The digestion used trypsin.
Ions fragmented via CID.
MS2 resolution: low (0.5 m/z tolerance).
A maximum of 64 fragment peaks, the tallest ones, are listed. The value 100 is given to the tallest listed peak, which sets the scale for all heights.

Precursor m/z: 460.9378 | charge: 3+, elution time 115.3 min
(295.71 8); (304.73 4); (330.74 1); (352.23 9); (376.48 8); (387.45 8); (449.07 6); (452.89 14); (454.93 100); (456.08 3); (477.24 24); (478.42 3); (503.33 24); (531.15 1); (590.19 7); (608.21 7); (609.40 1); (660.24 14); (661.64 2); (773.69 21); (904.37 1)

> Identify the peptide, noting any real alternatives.
(tmt)-AVMEIMTK(tmt) - 0.99

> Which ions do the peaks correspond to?
477.24: y2, 608.21: y3, 304.73: y3++, 531.15: b3, 660.24: b4, 387.45: b5++, 904.37: b6, 452.89: b6++, 590.19: y3-H2O, 352.23: y4-H2O++, 503.33: b7++ or a3, 454.93: precursor-H2O+++, 478.42: y2 M+1, 609.40: y3 M+1

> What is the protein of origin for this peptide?
Endophilin-A1 (SH3GL2, Q99962, Homo sapiens), residues 46 to 53 (shared; other genes: 1).

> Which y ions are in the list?
y2 and y3.

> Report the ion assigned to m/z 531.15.
Peak at m/z 531.15, assigned b3: the first 3 residues (AVM), charge 1+.

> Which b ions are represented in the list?
b3, b4, b5 and b6.